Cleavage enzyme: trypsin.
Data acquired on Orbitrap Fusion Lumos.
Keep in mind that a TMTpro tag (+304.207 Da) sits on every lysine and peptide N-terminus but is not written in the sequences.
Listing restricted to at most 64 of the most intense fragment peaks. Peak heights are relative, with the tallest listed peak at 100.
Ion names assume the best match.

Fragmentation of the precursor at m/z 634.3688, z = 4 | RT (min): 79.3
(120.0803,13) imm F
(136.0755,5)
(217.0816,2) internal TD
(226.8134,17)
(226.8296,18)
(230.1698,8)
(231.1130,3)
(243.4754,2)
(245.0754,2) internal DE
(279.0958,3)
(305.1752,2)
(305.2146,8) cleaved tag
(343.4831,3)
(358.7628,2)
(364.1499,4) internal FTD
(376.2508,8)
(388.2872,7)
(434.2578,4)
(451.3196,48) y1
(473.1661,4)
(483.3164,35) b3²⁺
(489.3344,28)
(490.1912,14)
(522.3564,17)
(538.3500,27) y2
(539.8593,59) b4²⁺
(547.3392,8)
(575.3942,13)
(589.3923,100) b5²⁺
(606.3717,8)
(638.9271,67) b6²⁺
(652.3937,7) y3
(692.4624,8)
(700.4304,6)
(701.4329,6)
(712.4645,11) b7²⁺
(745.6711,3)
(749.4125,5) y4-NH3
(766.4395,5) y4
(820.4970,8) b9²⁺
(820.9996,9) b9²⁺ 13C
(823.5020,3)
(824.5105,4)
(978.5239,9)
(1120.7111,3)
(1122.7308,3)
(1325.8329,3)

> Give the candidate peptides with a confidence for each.
IKDLVVFTDENNSK
Assignment confidence: confident, 99%

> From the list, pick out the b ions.
b3, b4, b5, b6, b7 and b9.